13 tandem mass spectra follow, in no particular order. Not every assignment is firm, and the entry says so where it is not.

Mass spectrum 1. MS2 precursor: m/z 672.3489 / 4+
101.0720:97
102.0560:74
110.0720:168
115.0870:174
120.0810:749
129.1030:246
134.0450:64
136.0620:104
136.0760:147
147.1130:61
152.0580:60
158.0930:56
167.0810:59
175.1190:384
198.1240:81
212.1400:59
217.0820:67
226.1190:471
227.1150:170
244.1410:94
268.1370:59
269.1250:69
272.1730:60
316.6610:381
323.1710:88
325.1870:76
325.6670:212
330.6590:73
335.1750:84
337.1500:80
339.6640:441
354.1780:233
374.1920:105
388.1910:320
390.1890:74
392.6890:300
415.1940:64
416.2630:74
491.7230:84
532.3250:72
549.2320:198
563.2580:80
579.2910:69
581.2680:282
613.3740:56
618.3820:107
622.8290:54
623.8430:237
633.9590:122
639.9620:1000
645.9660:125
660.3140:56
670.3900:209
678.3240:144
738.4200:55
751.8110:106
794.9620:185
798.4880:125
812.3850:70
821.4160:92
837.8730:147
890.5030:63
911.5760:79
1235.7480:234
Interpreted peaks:
175.1190,y1 +R
613.3740,y5
670.3900,y6 +G
798.4880,y7 +K
911.5760,y8 +I
1235.7480,y11 +PQV
618.3820,y11^2+
794.9620,y14^2+ +PQQ
415.1940,b3 +ERE
158.0930,y1-NH3
268.1370,b2-H2O
269.1250,b2-NH3
581.2680,b5-H3PO4
678.3240,b6-H3PO4
339.6640,b6-H3PO4^2+
388.1910,b7-H3PO4^2+
102.0560,a1
323.1710,int. PPQ
325.1870,int. PQV
354.1780,int. QPQ
579.2910,int. PQPQQ
101.0720,imm(Q)
Peptide: EREPS[Phospho]PPPQPQQPQVIKGPVIER
Posterior probability: 99%
PTMs: phosphorylation on S5 | Monoisotopic mass: 2685.3640 Da | Precursor mass error: +0.9 ppm | Taxon: Neurospora crassa | Observed mass: 2685.366 Da | Stretches of unproven order: E1-E3, P4-Q9, P10-Q12, P13-V15, P19-E22

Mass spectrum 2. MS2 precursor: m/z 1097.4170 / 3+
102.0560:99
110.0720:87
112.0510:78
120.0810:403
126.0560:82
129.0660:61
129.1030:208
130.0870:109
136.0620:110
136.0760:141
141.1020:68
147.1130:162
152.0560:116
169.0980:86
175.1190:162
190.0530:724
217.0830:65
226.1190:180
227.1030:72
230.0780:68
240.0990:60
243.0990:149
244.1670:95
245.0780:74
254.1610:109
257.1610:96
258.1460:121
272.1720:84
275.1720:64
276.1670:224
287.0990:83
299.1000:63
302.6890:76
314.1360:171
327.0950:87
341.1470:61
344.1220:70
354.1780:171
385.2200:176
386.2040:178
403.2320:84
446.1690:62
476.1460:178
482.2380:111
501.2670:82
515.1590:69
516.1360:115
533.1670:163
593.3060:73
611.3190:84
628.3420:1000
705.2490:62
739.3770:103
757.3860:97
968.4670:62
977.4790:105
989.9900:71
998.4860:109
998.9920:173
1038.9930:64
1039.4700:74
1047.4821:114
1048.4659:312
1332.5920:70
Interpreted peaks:
147.1130,y1 +K
275.1720,y2 +Q
403.2320,y3 +Q
628.3420,y5 +PQ
757.3860,y6 +E
977.4790,y8 +GY
190.0530,b1 +[Acetyl]-M[Oxidation]
476.1460,b4 +DNG
533.1670,b5 +G
129.1030,y1-H2O
130.0870,y1-NH3
257.1610,y2-H2O
258.1460,y2-NH3
385.2200,y3-H2O
386.2040,y3-NH3
611.3190,y5-NH3
739.3770,y6-H2O
1332.5920,y13-H3PO4
515.1590,b5-H2O
516.1360,b5-NH3
129.0660,int. GA
217.0830,int. DE-CO
226.1190,int. PQ
227.1030,int. EP
230.0780,int. DN
245.0780,int. DE
287.0990,int. DNG
344.1220,int. DNGG
354.1780,int. PQQ
482.2380,int. PQQQ
102.0560,imm(E)
120.0810,imm(F)
136.0760,imm(Y)
Peptide: [Acetyl]-M[Oxidation]DNGGFDGGFGAGGGDEGGFGS[Phospho]DGGGYEPQQQK
Posterior probability: 90%
PTMs: acetylation on the N-terminus, oxidation on M1 and phosphorylation on S22 | Monoisotopic mass: 3289.2204 Da | Precursor mass error: +2.7 ppm | Taxon: Neurospora crassa | Observed mass: 3289.229 Da | Stretches of unproven order: D2-G4, F6-G25, G26-Y27, P29-Q30

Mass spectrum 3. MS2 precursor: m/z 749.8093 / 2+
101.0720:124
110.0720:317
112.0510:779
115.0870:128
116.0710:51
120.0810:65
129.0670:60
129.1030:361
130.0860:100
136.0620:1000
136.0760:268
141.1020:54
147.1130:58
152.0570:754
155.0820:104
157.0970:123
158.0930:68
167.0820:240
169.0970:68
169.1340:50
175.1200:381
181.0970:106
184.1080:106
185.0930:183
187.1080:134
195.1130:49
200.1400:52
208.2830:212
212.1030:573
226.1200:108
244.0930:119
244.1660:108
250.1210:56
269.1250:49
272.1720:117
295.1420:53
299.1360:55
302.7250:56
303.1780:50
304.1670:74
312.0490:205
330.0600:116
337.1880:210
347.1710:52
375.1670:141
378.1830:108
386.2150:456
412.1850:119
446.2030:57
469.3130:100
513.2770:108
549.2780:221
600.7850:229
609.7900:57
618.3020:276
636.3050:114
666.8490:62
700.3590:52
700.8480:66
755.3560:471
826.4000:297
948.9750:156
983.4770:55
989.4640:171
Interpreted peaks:
175.1200,y1 +R
386.2150,y4 +PGG
549.2780,y5 +Y
412.1850,b4
158.0930,y1-NH3
618.3020,y6-H3PO4
755.3560,y7-H3PO4
378.1830,y7-H3PO4^2+
826.4000,y8-H3PO4
989.4640,y9-H3PO4
600.7850,y11-H3PO4^2+
212.1030,int. PGG
299.1360,int. SPN
375.1670,int. PNY
446.2030,int. PNYA
110.0720,imm(H)
136.0760,imm(Y)
Peptide: [Acetyl]-ASPNYAHS[Phospho]YPGGR
Posterior probability: 99%
PTMs: acetylation on the N-terminus and phosphorylation on S8 | Monoisotopic mass: 1497.6038 Da | Precursor mass error: +0.2 ppm | Taxon: Neurospora crassa | Observed mass: 1497.604 Da | Stretches of unproven order: A1-N4, Y5-S8, P10-G12

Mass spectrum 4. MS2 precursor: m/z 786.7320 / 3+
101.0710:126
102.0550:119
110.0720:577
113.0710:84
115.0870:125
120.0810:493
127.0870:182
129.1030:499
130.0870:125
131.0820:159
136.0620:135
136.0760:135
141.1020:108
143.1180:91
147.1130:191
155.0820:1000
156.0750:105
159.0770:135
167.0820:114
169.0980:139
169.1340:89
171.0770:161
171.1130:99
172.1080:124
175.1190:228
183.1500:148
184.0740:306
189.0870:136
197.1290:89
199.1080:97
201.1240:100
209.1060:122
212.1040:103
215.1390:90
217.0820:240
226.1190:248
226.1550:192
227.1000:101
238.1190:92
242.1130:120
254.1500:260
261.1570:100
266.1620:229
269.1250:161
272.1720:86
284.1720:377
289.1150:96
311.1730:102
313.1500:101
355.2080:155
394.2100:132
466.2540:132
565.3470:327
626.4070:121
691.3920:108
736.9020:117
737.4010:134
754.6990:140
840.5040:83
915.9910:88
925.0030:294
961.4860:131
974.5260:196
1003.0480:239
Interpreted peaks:
147.1130,y1 +K
284.1720,y2 +H
355.2080,y3 +A
565.3470,y5 +PL
159.0770,b2 +GT
313.1500,b4 +PG
129.1030,y1-H2O
130.0870,y1-NH3
266.1620,y2-H2O
691.3920,y7-H3PO4
925.0030,y19-H3PO4^2+
974.5260,y20-H3PO4^2+
1003.0480,y21-H3PO4^2+
238.1190,b3-H2O
394.2100,b5-H2O
131.0820,a2
254.1500,int. PGV
311.1730,int. PGVG
110.0720,imm(H)
Peptide: GTPGVGTTIRPTSGSSLGS[Phospho]PLAHK
Posterior probability: 65%
Alternative assignments: GTPGVGTTIRPTSGS[Phospho]SLGSPLAHK - 5%; GTPGVGTTIRPTSGSS[Phospho]LGSPLAHK - 5%
Too few site-determining ions to place the modification firmly.
Observed mass: 2357.174 Da

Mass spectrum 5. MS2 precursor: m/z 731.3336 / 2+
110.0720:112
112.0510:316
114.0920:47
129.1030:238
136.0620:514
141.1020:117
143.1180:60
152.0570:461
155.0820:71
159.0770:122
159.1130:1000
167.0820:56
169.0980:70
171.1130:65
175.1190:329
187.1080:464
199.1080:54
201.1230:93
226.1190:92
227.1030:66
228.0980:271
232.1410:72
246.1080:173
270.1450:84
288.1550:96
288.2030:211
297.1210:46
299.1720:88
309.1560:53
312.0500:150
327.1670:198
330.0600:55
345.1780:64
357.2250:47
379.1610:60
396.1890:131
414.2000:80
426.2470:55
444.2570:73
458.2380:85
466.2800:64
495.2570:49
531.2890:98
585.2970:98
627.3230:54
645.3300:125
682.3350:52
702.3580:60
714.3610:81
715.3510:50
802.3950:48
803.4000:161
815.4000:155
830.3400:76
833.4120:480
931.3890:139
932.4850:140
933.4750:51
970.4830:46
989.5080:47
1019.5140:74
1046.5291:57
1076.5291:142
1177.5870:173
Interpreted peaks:
175.1190,y1 +R
288.2030,y2 +L
830.3400,y7
931.3890,y8 +T
187.1080,b2 +SV
288.1550,b3 +T
345.1780,b4 +G
357.2250,y3-H3PO4
444.2570,y4-H3PO4
531.2890,y5-H3PO4
645.3300,y6-H3PO4
932.4850,y9-H3PO4
1019.5140,y10-H3PO4
1076.5291,y11-H3PO4
1177.5870,y12-H3PO4
169.0980,b2-H2O
270.1450,b3-H2O
327.1670,b4-H2O
414.2000,b5-H2O
159.1130,a2
159.0770,int. TG
201.1230,int. VT
228.0980,int. TGS-H2O
246.1080,int. TGS
Peptide: SVTGSVTSNSSS[Phospho]LR
Posterior probability: 80%
Alternative assignments: SVTGSVTS[Phospho]NSSSLR - 10%; SVTGSVTSNSS[Phospho]SLR - 10%
Too few site-determining ions to place the modification firmly.
Taxon: Neurospora crassa | Observed mass: 1460.653 Da

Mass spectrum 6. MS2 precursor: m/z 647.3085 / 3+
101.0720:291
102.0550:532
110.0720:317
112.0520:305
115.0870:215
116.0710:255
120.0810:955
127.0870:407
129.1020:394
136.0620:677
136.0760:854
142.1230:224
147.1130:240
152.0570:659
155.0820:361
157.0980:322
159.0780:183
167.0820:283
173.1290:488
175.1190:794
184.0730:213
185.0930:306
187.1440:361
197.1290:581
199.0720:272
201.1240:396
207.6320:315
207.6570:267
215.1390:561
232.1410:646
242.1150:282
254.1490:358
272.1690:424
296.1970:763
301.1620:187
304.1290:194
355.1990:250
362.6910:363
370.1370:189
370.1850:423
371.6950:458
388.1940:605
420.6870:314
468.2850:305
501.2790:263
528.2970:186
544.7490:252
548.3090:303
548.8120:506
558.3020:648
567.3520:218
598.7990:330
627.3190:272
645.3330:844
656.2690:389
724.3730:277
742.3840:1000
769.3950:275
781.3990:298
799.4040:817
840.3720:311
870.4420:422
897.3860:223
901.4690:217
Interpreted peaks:
175.1190,y1 +R
232.1410,y2 +G
656.2690,y6
840.3720,y8 +PS
420.6870,y8^2+
897.3860,y9 +G
215.1390,b2 +LT
301.1620,y3-H3PO4
388.1940,y4-H3PO4
501.2790,y5-H3PO4
558.3020,y6-H3PO4
645.3330,y7-H3PO4
742.3840,y8-H3PO4
371.6950,y8-H3PO4^2+
799.4040,y9-H3PO4
870.4420,y10-H3PO4
197.1290,b2-H2O
296.1970,b3-H2O
468.2850,b5-H2O
567.3520,b6-H2O
187.1440,a2
127.0870,int. GP-CO
129.1020,int. VG-CO
155.0820,int. GP
157.0980,int. VG
167.0820,int. PS-H2O
173.1290,int. TV-CO
185.0930,int. PS
201.1240,int. TV
242.1150,int. GPS
355.1990,int. PSGL
102.0550,imm(E)
Peptide: LTVATVGGGSEAGPSGLSS[Phospho]GR
Posterior probability: 95%
PTMs: phosphorylation on S19 | Monoisotopic mass: 1938.9048 Da | Precursor mass error: -0.6 ppm | Taxon: Neurospora crassa | Observed mass: 1938.904 Da | Stretches of unproven order: L1-T2, V3-A12, P14-S15, G16-S19

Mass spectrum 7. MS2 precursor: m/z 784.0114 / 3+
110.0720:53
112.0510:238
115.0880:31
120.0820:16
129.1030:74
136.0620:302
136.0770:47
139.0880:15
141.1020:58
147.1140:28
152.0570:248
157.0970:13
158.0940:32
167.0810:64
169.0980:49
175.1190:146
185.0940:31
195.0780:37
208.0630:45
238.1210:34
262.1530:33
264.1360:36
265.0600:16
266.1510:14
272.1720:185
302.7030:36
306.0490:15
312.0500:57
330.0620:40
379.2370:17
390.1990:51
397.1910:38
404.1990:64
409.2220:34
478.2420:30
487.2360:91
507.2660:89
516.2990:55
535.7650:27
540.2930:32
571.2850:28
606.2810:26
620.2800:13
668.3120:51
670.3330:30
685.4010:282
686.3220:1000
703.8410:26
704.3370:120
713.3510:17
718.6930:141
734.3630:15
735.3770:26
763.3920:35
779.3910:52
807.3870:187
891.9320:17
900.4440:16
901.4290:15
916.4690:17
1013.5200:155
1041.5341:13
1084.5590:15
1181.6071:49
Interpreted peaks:
175.1190,y1 +R
516.2990,y4 +PMI
916.4690,y8
1013.5200,y9 +P
507.2660,y9^2+
1084.5590,y10 +A
1181.6071,y11 +P
158.0940,y1-NH3
670.3330,b7-H3PO4
807.3870,b8-H3PO4
404.1990,b8-H3PO4^2+
110.0720,imm(H)
Peptide: S[Phospho]ASRQTGHPS[Phospho]PAPSNAQPMIR
Posterior probability: 65%
Alternative assignments: SAS[Phospho]RQTGHPS[Phospho]PAPSNAQPMIR - 15%; SASRQT[Phospho]GHPS[Phospho]PAPSNAQPMIR - 10%
Too few site-determining ions to place the modification firmly.
Taxon: Neurospora crassa | Observed mass: 2349.012 Da

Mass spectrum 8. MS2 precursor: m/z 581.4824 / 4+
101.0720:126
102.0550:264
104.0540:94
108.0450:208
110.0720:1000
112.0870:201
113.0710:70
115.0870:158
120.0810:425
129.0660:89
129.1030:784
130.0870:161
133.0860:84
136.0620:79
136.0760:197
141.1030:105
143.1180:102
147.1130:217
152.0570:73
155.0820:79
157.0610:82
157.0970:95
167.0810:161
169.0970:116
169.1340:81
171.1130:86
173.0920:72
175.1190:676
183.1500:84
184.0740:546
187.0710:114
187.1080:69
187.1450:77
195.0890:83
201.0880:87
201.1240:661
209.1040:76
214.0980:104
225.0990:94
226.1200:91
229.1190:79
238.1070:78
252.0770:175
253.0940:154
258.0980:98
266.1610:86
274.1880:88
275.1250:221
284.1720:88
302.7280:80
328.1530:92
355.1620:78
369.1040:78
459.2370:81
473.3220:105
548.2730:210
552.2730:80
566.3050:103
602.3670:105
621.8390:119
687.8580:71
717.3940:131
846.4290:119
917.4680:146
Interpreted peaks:
175.1190,y1 +R
274.1880,y2 +V
473.3220,y4 +AK
602.3670,y5 +E
717.3940,y6 +D
846.4290,y7 +E
917.4680,y8 +A
459.2370,y8^2+
552.2730,y10^2+ +GE
275.1250,b2 +HH
238.1070,b4^2+ +AE
328.1530,b3-H2O
102.0550,imm(E)
110.0720,imm(H)
112.0870,imm(R-NH3)
Peptide: HHAESSS[Phospho]SSDDGEAEDEAKVR
Posterior probability: 20%
Alternative assignments: HHAESSSSS[Phospho]DDGEAEDEAKVR - 20%; HHAESSSS[Phospho]SDDGEAEDEAKVR - 20%; HHAESS[Phospho]SSSDDGEAEDEAKVR - 15%
Too few site-determining ions to place the modification firmly.
Observed mass: 2321.900 Da

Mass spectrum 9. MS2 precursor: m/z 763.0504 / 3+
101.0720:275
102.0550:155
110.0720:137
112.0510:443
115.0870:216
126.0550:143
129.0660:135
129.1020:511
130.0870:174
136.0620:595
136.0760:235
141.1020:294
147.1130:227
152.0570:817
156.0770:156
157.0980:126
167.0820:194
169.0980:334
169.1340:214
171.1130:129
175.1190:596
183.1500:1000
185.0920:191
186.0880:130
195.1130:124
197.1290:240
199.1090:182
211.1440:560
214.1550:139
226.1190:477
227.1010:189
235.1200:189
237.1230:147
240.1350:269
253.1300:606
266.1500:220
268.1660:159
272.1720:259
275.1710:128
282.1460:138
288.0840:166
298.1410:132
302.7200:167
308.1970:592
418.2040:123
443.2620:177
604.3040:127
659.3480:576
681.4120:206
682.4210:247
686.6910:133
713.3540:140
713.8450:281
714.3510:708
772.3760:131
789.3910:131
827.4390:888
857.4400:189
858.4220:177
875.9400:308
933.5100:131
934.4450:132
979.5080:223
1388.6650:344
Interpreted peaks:
175.1190,y1 +R
659.3480,y7
827.4390,y9 +PA
211.1440,b2 +LP
308.1970,b3 +P
713.3540,y8-NH3
979.5080,b20-H3PO4^2+
183.1500,a2
266.1500,int. PAP
101.0720,imm(Q)
102.0550,imm(E)
Peptide: LPPIPTTSEKQST[Phospho]PAPSTAAGR
Posterior probability: 55%
Alternative assignments: LPPIPTTSEKQS[Phospho]TPAPSTAAGR - 25%
Too few site-determining ions to place the modification firmly.
Observed mass: 2286.129 Da

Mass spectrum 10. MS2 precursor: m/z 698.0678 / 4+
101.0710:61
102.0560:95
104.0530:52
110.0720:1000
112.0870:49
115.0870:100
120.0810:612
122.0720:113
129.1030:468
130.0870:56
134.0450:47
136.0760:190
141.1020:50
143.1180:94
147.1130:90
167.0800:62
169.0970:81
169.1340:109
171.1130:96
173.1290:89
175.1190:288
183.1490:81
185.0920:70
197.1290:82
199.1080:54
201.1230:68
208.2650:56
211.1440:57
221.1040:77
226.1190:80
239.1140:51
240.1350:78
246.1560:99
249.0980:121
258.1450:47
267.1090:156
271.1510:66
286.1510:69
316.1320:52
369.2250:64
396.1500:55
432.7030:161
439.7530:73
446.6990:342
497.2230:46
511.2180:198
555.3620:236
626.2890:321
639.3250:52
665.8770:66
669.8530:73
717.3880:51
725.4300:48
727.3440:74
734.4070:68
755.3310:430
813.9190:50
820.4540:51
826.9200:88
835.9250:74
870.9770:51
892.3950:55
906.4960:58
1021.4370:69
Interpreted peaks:
175.1190,y1 +R
246.1560,y2 +A
555.3620,y5 +PLV
727.3440,y13^2+
286.1510,b2 +RE
626.2890,b6
755.3310,b7 +E
892.3950,b8 +H
446.6990,b8^2+
1021.4370,b9 +E
511.2180,b9^2+
725.4300,y7-H3PO4
835.9250,y16-H3PO4^2+
143.1180,int. VA-CO
167.0800,int. PS-H2O
171.1130,int. VA
183.1490,int. PL-CO
185.0920,int. PS
211.1440,int. PL
221.1040,int. HT-H2O
226.1190,int. PGA
239.1140,int. HT
249.0980,int. EH-H2O
267.1090,int. EH
316.1320,int. PSM
396.1500,int. EHE
102.0560,imm(E)
104.0530,imm(M)
110.0720,imm(H)
112.0870,imm(R-NH3)
Peptide: REPGADEHEPSMVAGHEHTS[Phospho]PLVAR
Posterior probability: 75%
Alternative assignments: REPGADEHEPSMVAGHEHT[Phospho]SPLVAR - 10%
Too few site-determining ions to place the modification firmly.
Taxon: Neurospora crassa | Observed mass: 2788.242 Da

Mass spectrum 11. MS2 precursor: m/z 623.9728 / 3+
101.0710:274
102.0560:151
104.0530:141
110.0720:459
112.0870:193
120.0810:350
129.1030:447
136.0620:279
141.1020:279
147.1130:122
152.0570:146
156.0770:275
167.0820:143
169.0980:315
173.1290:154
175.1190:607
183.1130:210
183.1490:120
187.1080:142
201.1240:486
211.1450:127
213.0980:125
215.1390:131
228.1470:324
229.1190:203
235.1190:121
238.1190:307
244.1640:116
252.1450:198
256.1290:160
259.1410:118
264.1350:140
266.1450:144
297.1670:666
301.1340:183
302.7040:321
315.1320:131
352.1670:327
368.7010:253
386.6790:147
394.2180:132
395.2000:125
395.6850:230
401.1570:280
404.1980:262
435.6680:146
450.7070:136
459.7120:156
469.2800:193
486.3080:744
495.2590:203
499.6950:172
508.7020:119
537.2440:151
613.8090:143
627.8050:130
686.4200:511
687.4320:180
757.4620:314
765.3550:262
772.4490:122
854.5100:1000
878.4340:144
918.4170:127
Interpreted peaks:
175.1190,y1 +R
486.3080,y4 +PIT
686.4200,y6 +SI
757.4620,y7 +A
854.5100,y8 +P
228.1470,b2 +RA
315.1320,b5^2+ +S[Phospho]PH
401.1570,b7^2+ +GD
508.7020,b9^2+ +SQ
259.1410,y2-NH3
469.2800,y4-NH3
297.1670,b3-H3PO4
394.2180,b4-H3PO4
266.1450,b5-H3PO4^2+
352.1670,b7-H3PO4^2+
395.6850,b8-H3PO4^2+
435.6680,b8-H2O^2+
918.4170,b9-H3PO4
459.7120,b9-H3PO4^2+
499.6950,b9-H2O^2+
141.1020,int. PA-CO
169.0980,int. PA
173.1290,int. SI-CO
183.1130,int. SI-H2O
183.1490,int. IP-CO
201.1240,int. SI
211.1450,int. IP
215.1390,int. IT
235.1190,int. PH
238.1190,int. PAS-H2O
256.1290,int. PAS
101.0710,imm(Q)
110.0720,imm(H)
112.0870,imm(R-NH3)
Peptide: RAS[Phospho]PHGDSQPASIPITR
Posterior probability: 99%
PTMs: phosphorylation on S3 | Monoisotopic mass: 1868.8894 Da | Precursor mass error: +3.8 ppm | Taxon: Neurospora crassa | Observed mass: 1868.897 Da | Stretches of unproven order: R1-A2, S3-H5, G6-D7, S8-Q9, S12-I13, P14-T16

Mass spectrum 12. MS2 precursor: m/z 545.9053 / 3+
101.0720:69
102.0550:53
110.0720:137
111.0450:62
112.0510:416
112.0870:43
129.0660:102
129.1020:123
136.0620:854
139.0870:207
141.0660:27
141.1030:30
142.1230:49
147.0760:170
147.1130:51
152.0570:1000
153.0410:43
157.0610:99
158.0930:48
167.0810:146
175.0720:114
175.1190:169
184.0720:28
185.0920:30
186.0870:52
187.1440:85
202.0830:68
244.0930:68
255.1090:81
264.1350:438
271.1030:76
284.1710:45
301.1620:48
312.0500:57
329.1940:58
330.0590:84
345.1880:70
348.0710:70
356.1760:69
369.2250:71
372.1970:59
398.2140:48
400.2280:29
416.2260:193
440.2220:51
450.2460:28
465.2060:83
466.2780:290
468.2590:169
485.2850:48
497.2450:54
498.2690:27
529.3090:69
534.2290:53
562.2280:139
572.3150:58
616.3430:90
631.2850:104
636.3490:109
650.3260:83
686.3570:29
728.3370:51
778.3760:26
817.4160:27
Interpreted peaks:
147.1130,y1 +K
284.1710,y2 +H
468.2590,y4 +PS
636.3490,y6 +PA
186.0870,b2 +AN
129.1020,y1-H2O
450.2460,y4-H2O
255.1090,b3-H3PO4
158.0930,a2
110.0720,imm(H)
Peptide: ANS[Phospho]ISDGTSSPAPSHK
Posterior probability: 35%
Alternative assignments: ANSISDGTSS[Phospho]PAPSHK - 25%; ANSIS[Phospho]DGTSSPAPSHK - 10%; ANSISDGTS[Phospho]SPAPSHK - 10%
Too few site-determining ions to place the modification firmly.
Observed mass: 1634.694 Da

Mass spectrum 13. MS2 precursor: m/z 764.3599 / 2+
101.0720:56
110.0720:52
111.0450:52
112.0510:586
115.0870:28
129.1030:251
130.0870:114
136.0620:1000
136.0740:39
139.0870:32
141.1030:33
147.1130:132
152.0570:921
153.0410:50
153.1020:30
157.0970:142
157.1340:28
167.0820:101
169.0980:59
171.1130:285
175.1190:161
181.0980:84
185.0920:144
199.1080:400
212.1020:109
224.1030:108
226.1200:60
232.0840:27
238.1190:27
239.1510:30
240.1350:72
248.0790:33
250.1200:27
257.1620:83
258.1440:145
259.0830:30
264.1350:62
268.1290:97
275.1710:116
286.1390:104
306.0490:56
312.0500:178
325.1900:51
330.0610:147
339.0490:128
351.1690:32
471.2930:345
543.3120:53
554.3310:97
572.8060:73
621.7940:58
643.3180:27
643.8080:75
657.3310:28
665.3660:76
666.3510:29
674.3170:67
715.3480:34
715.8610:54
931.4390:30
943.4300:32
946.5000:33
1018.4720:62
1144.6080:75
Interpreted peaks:
147.1130,y1 +K
275.1710,y2 +Q
471.2930,y4 +PV
943.4300,y7 +YQT[Phospho]
621.7940,y10^2+ +PTT
199.1080,b2 +TP
286.1390,b3 +S
129.1030,y1-H2O
130.0870,y1-NH3
257.1620,y2-H2O
554.3310,y5-H3PO4
946.5000,y8-H3PO4
1144.6080,y10-H3PO4
572.8060,y10-H3PO4^2+
181.0980,b2-H2O
268.1290,b3-H2O
171.1130,a2
258.1440,a3
325.1900,int. PVQ
101.0720,imm(Q)
136.0740,imm(Y)
Peptide: TPSPTTYQT[Phospho]PVQK
Posterior probability: 99%
PTMs: phosphorylation on T9 | Monoisotopic mass: 1526.7018 Da | Precursor mass error: +2.3 ppm | Taxon: Neurospora crassa | Observed mass: 1526.705 Da | Stretches of unproven order: T1-P2, P4-T6, Y7-T9, P10-V11

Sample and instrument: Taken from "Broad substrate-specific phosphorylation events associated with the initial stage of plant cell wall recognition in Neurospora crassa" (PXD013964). Source species: Neurospora crassa. The digesting enzyme was trypsin. Acquisition was done on Q Exactive.